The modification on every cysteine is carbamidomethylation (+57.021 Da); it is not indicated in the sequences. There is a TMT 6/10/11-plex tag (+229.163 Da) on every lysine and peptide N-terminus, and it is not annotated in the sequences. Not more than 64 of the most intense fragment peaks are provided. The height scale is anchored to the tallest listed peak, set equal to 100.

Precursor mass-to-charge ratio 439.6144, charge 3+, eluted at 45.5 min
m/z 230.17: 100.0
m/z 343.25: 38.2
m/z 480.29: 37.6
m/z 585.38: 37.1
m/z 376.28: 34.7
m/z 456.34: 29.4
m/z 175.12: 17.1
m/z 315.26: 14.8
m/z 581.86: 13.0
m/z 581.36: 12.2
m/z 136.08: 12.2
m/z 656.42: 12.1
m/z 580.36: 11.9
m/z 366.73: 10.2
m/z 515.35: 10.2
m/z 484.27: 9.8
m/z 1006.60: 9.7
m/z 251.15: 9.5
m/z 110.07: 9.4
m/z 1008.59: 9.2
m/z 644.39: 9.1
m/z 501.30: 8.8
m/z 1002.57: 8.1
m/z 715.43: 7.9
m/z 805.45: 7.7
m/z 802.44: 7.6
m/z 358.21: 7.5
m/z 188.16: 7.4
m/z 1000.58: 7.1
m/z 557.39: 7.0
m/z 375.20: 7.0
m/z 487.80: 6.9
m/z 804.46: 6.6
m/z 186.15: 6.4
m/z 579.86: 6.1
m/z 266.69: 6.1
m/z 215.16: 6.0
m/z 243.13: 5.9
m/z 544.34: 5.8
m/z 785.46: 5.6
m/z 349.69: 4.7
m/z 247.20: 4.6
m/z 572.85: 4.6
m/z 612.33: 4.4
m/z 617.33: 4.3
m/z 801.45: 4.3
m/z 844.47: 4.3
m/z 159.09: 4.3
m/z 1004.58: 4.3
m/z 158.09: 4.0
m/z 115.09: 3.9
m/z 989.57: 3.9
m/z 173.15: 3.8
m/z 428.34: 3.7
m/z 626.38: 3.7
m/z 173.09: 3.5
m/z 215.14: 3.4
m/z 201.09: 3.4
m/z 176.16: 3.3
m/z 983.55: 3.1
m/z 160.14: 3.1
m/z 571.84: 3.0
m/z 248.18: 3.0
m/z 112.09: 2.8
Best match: LLEAERK (prob. 0.95)
Calculated mass: 1315.8229 Da
Backbone bonds with an ion: 6 of 6
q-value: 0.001
Residues whose order the peaks leave open: none
Assigned peaks: 230.17 -> tag ion, 343.25 -> b1, 585.38 -> b3, 376.28 -> y1, 456.34 -> b2, 315.26 -> a1, 656.42 -> b4, 366.73 -> y4²⁺, 515.35 -> y2-NH3, 644.39 -> y3-NH3, 715.43 -> y4-NH3, 557.39 -> a3, 487.80 -> y6²⁺, 266.69 -> y2²⁺, 785.46 -> b5, 844.47 -> y5-NH3, 428.34 -> a2, 112.09 -> imm R-NH3

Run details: The biological material was derived from Mus musculus. Recorded for this sample: strain: C57BL/6J background; material: hippocampus; time: postnatal day 20; extract: total proteome (phospho-enrichment flow-through), high-pH reversed-phase fraction; tmt mix: 5 control and 5 Ndr1/2 double knockout hippocampi; fraction: high-pH fraction 4. Enzyme used for proteolysis: trypsin. The fragmentation method was HCD, and the measurements were made on Orbitrap Eclipse.